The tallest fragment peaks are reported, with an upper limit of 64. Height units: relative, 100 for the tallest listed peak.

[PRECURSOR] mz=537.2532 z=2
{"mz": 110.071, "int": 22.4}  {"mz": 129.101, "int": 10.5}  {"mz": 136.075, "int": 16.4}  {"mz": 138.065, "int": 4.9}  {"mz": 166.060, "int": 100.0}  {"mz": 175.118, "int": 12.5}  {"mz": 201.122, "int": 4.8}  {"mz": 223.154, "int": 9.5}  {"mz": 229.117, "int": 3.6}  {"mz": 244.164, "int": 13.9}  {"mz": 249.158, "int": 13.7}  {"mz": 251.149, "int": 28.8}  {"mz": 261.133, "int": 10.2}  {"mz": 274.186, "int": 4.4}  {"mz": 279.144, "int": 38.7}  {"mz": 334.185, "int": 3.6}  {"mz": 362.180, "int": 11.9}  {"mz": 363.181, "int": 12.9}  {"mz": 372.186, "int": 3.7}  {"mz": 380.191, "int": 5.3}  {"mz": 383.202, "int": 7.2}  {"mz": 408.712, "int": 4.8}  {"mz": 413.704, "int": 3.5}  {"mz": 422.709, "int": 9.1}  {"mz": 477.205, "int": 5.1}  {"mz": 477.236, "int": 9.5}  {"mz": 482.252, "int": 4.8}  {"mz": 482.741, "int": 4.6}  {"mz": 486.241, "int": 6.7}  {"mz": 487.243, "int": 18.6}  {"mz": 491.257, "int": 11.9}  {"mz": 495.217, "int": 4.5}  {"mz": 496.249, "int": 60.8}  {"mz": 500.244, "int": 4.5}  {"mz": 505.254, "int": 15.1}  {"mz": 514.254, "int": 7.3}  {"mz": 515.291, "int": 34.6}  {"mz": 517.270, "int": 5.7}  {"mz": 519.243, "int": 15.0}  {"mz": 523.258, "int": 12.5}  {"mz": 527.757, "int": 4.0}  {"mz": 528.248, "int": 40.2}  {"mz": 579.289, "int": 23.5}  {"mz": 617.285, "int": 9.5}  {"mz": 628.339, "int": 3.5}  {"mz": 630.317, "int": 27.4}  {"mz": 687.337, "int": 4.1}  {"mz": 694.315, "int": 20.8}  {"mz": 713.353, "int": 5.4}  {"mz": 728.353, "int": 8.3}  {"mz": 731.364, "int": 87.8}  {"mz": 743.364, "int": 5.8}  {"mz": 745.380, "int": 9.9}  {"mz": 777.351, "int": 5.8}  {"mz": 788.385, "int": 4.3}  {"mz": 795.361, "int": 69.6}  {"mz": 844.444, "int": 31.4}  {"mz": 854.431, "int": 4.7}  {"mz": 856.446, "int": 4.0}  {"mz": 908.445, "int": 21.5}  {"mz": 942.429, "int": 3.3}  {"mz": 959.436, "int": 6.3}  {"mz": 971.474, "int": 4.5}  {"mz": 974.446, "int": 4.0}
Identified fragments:
- 110.071: immonium H
- 138.065: a1
- 166.060: b1
- 175.118: y1
- 201.122: internal TV
- 251.149: a2
- 261.133: b2-H2O
- 274.186: y2
- 279.144: b2
- 362.180: b3-H2O
- 380.191: b3
- 477.205: b4-H2O
- 495.217: b4
- 505.254: parent-CH4SO^2
- 515.291: y5-CH4SO
- 528.248: parent-H2O^2
- 579.289: y5
- 630.317: y6-CH4SO
- 694.315: y6
- 731.364: y7-CH4SO
- 777.351: y7-H2O
- 795.361: y7
- 844.444: y8-CH4SO
- 908.445: y8
Sequence: [+27.9949]-HLTDGM[+15.9949]TVR
Probability: 85%
Mass error: -4.9 ppm; Intensity explained: 64%; Bond coverage: 6 of 8; Residues the ladder does not order: G5-T7

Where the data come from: The sample was digested using trypsin. The fragmentation method was HCD, and the measurements were made on Orbitrap Fusion Lumos.